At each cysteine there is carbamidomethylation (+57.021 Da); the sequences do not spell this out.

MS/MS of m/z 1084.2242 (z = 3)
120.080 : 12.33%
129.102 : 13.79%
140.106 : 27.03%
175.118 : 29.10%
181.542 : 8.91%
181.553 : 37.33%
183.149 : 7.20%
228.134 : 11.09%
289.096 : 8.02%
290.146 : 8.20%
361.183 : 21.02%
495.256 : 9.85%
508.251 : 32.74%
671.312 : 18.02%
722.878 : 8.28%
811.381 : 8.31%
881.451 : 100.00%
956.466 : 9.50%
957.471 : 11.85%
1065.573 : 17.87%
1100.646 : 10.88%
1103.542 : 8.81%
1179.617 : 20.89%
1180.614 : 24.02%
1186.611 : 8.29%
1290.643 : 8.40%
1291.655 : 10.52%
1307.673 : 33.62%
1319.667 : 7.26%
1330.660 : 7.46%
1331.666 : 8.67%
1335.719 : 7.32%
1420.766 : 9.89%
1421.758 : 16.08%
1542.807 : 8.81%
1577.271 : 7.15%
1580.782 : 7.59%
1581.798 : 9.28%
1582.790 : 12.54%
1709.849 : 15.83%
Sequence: EVKGDLENAFLNLVQCIQNK(prop)PLYFADR
Chance of being right: 0.90
Other candidates: none
Mods: propionylation on K20; Formula: C146H228N38O44S; Residues whose order the peaks leave open: E1-A9, L11-N12, L13-V14, P21-L22
Interpreted peaks: 120.080 immonium F; 175.118 y1; 228.134 LN internal; 289.096 QC internal; 290.146 y2; 361.183 y3; 495.256 LYFA internal; 508.251 y4; 671.312 y5; 881.451 y7; 956.466 b9; 1065.573 y8; 1103.542 b10; 1179.617 y9; 1180.614 y9 13C; 1290.643 y10-NH3; 1291.655 y10-NH3 13C; 1307.673 y10; 1330.660 b12; 1331.666 b12 13C; 1420.766 y11; 1421.758 y11 13C; 1542.807 b14; 1580.782 y12; 1581.798 y12 13C; 1582.790 y12 13C2

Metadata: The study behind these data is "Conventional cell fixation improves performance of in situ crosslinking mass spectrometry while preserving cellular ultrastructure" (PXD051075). Species in the dataset: Escherichia coli and Homo sapiens. Experimental condition: strain: A549; material: cells; treatment: 4% formaldehyde fixation; dose: 1 mM labeling reagent; time: 30 min labeling; medium: Ham's F-12K with 10% FBS. Digestion of the proteins employed trypsin. Fragmentation by HCD; spectra measured on Orbitrap Eclipse.